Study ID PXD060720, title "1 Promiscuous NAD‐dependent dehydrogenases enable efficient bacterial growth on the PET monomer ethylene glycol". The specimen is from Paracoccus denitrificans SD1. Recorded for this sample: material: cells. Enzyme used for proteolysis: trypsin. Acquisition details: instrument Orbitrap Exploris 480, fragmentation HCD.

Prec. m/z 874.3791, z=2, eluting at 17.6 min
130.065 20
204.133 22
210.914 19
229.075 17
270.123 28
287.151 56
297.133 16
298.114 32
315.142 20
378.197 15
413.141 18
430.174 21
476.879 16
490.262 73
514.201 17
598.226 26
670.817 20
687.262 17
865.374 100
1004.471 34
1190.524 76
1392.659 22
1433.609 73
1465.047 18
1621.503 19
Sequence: QWDQGEEGEAQTNAGK, 0.90
Mass error: -0.5 ppm | Backbone bonds with an ion: 6 of 15 | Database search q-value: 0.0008 | Protein match: Outer membrane porin (Pden_2763, A1B5Q3) | Location: 131-146 | Organism: Paracoccus denitrificans | Specificity: one end was not made by the enzyme | Order taken from the database: Q1-W2, G5-E6, E7-Q11, T12-A14, G15-K16
Assigned peaks:
130.065 20 unassigned
204.133 22 y2
210.914 19 unassigned
229.075 17 unassigned
270.123 28 unassigned
287.151 56 a2
297.133 16 b2-H2O
298.114 32 b2-NH3
315.142 20 b2
378.197 15 unassigned
413.141 18 b3-NH3
430.174 21 b3
476.879 16 unassigned
490.262 73 y5
514.201 17 unassigned
598.226 26 b5-NH3
670.817 20 unassigned
687.262 17 unassigned
865.374 100 p-H2O++
1004.471 34 y10
1190.524 76 y12
1392.659 22 unassigned
1433.609 73 y14
1465.047 18 unassigned
1621.503 19 unassigned